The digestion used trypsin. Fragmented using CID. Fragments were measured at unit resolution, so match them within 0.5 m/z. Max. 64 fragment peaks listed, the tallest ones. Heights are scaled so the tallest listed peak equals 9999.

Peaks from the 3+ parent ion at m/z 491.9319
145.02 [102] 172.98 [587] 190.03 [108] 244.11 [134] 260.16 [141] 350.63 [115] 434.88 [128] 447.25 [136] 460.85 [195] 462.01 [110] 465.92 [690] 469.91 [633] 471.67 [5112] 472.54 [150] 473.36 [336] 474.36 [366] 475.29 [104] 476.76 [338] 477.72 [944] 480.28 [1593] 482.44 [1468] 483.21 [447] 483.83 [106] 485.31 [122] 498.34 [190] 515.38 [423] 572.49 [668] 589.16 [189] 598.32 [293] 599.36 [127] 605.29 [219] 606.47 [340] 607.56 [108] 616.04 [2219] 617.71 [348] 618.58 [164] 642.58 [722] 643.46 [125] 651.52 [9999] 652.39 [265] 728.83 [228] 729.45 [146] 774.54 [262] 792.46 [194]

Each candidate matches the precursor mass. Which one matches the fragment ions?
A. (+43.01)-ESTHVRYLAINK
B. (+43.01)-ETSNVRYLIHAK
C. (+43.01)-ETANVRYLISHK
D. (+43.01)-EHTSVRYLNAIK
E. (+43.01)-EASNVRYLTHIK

E - (+43.01)-EASNVRYLTHIK. Looking at matched b and y ions, we get 6 for A, 4 for B, 3 for C, 7 for D and 12 for E.

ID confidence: probable
Fragment ions:
774.54 y6
465.92 y7^2
515.38 y8^2
572.49 y9^2
616.04 y10^2
651.52 y11^2
172.98 b1